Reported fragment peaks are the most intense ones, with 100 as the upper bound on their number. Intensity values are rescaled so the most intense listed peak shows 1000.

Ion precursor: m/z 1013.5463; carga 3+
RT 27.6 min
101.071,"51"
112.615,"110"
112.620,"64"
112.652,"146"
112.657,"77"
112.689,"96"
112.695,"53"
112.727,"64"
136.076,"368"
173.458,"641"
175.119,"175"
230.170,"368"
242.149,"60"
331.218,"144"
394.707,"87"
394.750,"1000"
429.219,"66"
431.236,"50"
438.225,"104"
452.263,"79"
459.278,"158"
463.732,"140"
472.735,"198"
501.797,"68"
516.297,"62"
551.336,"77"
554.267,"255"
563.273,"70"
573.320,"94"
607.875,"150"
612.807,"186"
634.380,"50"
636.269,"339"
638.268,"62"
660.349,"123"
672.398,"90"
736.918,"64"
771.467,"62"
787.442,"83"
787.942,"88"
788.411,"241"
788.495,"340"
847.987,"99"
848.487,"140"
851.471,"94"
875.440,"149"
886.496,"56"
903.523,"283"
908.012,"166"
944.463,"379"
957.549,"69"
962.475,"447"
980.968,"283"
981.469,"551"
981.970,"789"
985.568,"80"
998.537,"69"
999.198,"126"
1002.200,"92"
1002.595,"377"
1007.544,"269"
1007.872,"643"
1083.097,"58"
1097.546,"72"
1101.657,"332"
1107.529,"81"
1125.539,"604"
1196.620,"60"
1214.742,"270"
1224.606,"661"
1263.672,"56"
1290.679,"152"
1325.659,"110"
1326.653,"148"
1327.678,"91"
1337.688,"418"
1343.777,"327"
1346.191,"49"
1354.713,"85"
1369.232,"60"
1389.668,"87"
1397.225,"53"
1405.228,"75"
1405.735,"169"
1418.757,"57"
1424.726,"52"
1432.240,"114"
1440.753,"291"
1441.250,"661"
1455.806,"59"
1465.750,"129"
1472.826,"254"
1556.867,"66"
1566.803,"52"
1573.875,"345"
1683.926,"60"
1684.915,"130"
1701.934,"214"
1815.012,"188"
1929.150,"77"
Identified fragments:
175.119: y1
431.236: y3
788.495: y4
394.750: y4^2
903.523: y5
452.263: y5^2
1002.595: y6
501.797: y6^2
1101.657: y7
551.336: y7^2
1214.742: y8
607.875: y8^2
1343.777: y9
672.398: y9^2
1472.826: y10
736.918: y10^2
1573.875: y11
787.442: y11^2
1701.934: y12
851.471: y12^2
1815.012: y13
908.012: y13^2
957.549: y14^2
1290.679: y21^2
1354.713: y22^2
331.218: b1
459.278: b2
516.297: b3
573.320: b4
660.349: b5
788.411: b6
875.440: b7
962.475: b8
1125.539: b9
1224.606: b10
1337.688: b11
1465.750: b12
1566.803: b13
771.467: y4-NH3
886.496: y5-NH3
985.568: y6-NH3
1455.806: y10-NH3
1683.926: y12-H2O
1684.915: y12-NH3
1346.191: y22-NH3^2
944.463: b8-H2O
1107.529: b9-H2O
1097.546: a9
1007.544: precursor-H2O^3
1007.872: precursor-NH3^3
242.149: LQ internal
101.071: imm(Q)
136.076: imm(Y)
230.170: whole tag
787.942: y11^2 iso1
Best match: [TMT6plex]-TQGGSQSSYVLQTEELVVN[Deamidated]K[TMT6plex]QQR
P(correct): 99%
Lower-ranked matches: none
Formula: C124[13C]8H218N34[15N]2O45
Precursor error: +2.8 ppm
Backbone bonds with an ion: 21 of 22
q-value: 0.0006
Source protein: Semenogelin-2 (SEMG2, Q02383)
Position in protein: 186-208
Species: Homo sapiens
Precursor neutral mass: 3037.617 Da

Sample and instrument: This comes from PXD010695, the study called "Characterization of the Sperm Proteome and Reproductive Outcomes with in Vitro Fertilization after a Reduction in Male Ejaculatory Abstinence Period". The sample originates from Homo sapiens. Experimental condition: material: sperm from semen; clinical group: normal. Enzyme: trypsin. Recorded with HCD fragmentation (instrument: Orbitrap Fusion).